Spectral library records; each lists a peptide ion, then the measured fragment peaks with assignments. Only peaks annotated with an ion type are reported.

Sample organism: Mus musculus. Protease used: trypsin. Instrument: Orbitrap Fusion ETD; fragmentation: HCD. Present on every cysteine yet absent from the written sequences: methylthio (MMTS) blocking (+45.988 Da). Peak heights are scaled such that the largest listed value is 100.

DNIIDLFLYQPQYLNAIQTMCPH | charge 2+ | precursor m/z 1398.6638
MZ=136.075|INT=19 = Y immonium
MZ=156.078|INT=22 = y1
MZ=230.077|INT=60 = b2
MZ=253.130|INT=35 = y2
MZ=343.161|INT=48 = b3
MZ=389.181|INT=22 = internal YQP
MZ=456.247|INT=29 = b4
MZ=571.273|INT=59 = b5
MZ=684.356|INT=24 = b6
MZ=687.344|INT=22 = internal PQYLNA
MZ=814.395|INT=35 = b7-NH3
MZ=831.427|INT=51 = b7
MZ=944.517|INT=27 = b8
MZ=1060.437|INT=19 = y9
MZ=1561.704|INT=76 = y13
MZ=1562.701|INT=100 = y13 isotope
How sure: confident, 99%

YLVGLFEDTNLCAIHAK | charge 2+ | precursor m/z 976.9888
MZ=120.081|INT=40 = F immonium
MZ=136.075|INT=76 = Y immonium
MZ=209.103|INT=19 = internal HA
MZ=218.150|INT=16 = y2
MZ=249.160|INT=100 = a2
MZ=270.182|INT=30 = internal LVG
MZ=277.120|INT=11 = internal FE
MZ=277.155|INT=92 = b2
MZ=318.181|INT=14 = internal GLF
MZ=355.209|INT=69 = y3
MZ=405.253|INT=13 = a4
MZ=433.246|INT=29 = b4
MZ=468.293|INT=20 = y4
MZ=539.330|INT=22 = y5
MZ=688.329|INT=33 = y6
MZ=801.414|INT=18 = y7
MZ=915.452|INT=23 = y8
MZ=937.460|INT=12 = b8
MZ=1016.505|INT=37 = y9
MZ=1131.534|INT=49 = y10
MZ=1242.565|INT=16 = y11-H2O
MZ=1243.563|INT=17 = y11-NH3
MZ=1260.576|INT=81 = y11
MZ=1407.646|INT=100 = y12
MZ=1577.750|INT=54 = y14
MZ=1676.819|INT=16 = y15
How sure: confident, 99%

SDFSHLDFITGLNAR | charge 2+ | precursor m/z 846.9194
MZ=120.080|INT=16 = F immonium
MZ=175.119|INT=8 = y1
MZ=203.066|INT=4 = b2
MZ=223.155|INT=5 = internal HL-CO
MZ=225.098|INT=9 = internal SH
MZ=251.150|INT=8 = internal HL
MZ=338.183|INT=4 = internal SHL
MZ=350.135|INT=6 = b3
MZ=360.199|INT=5 = y3
MZ=366.177|INT=5 = internal HLD
MZ=372.167|INT=5 = internal FSH
MZ=530.305|INT=13 = y5
MZ=546.232|INT=25 = a5
MZ=556.216|INT=17 = b5-H2O
MZ=574.227|INT=23 = b5
MZ=628.842|INT=18 = y11++
MZ=631.353|INT=31 = y6
MZ=659.316|INT=9 = a6
MZ=672.357|INT=8 = y12++
MZ=687.311|INT=16 = b6
MZ=744.438|INT=24 = y7
MZ=745.894|INT=7 = y13++
MZ=802.339|INT=17 = b7
MZ=837.917|INT=7 = precursor-H2O++
MZ=891.507|INT=50 = y8
MZ=921.410|INT=4 = a8
MZ=949.408|INT=10 = b8
MZ=989.510|INT=4 = y9-NH3
MZ=1006.533|INT=100 = y9
MZ=1062.493|INT=6 = b9
MZ=1119.617|INT=78 = y10
MZ=1256.678|INT=18 = y11
MZ=1343.708|INT=7 = y12
How sure: confident, 99%

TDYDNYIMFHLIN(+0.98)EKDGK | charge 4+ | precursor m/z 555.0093
MZ=120.081|INT=56 = F immonium
MZ=129.102|INT=25 = y1-H2O
MZ=136.076|INT=100 = Y immonium
MZ=147.113|INT=17 = y1
MZ=189.087|INT=22 = a2
MZ=204.135|INT=20 = y2
MZ=217.082|INT=30 = b2
MZ=230.077|INT=11 = internal DN
MZ=251.103|INT=27 = internal DY-CO
MZ=251.151|INT=13 = internal HL
MZ=279.098|INT=13 = internal DY
MZ=285.135|INT=12 = internal FH
MZ=319.162|INT=12 = y3
MZ=393.144|INT=15 = internal YDN
MZ=416.178|INT=19 = internal MFH
MZ=447.258|INT=12 = y4
MZ=527.785|INT=22 = y9++
MZ=529.262|INT=20 = internal IMFH
MZ=576.304|INT=19 = y5
MZ=666.840|INT=17 = y11++
MZ=691.333|INT=43 = y6
MZ=723.381|INT=14 = y12++
MZ=804.418|INT=33 = y7
MZ=917.502|INT=26 = y8
MZ=1054.562|INT=16 = y9
How sure: confident, 99%